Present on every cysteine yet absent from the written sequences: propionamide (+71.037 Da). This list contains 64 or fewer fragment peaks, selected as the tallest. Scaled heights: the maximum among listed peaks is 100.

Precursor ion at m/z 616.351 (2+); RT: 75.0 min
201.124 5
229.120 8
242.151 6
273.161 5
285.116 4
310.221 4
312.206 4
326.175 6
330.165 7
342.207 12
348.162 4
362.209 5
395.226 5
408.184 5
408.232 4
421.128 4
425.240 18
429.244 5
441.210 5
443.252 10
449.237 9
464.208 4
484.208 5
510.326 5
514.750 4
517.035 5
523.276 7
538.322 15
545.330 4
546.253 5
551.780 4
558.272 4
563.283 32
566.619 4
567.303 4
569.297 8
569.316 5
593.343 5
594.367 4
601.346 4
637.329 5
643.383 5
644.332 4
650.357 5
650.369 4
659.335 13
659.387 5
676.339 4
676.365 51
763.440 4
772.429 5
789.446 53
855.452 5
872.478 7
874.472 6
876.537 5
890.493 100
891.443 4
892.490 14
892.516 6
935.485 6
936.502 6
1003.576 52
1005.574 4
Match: DILTLLNSTNK (prob. 99%)
Calculated monoisotopic mass: 1230.6820 Da | Explained intensity: 65% | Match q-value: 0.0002 | From protein: Spectrin alpha chain, non-erythrocytic 1 (SPTAN1, Q13813) | Position in protein: 992-1002 | Taxon: Homo sapiens | Peptide ends: one end was not made by the enzyme | Order taken from the database: D1-I2, T9-K11
Peak assignments:
* 201.124 = a2
* 229.120 = b2
* 330.165 = y6-NH3^2
* 342.207 = b3
* 362.209 = y3
* 395.226 = y7^2
* 425.240 = b4-H2O
* 443.252 = b4
* 449.237 = y4
* 538.322 = b5-H2O
* 546.253 = y5-NH3
* 563.283 = y5
* 659.335 = y6-NH3
* 676.365 = y6
* 772.429 = y7-NH3
* 789.446 = y7
* 872.478 = y8-H2O
* 890.493 = y8
* 1003.576 = y9

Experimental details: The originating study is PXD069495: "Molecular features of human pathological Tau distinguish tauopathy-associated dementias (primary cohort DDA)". The sample originates from Homo sapiens. Sample details: material: cerebral cortex; clinical group: Alzheimer disease; extract: sarkosyl-insoluble fraction. Digested with trypsin. Acquired on timsTOF Pro.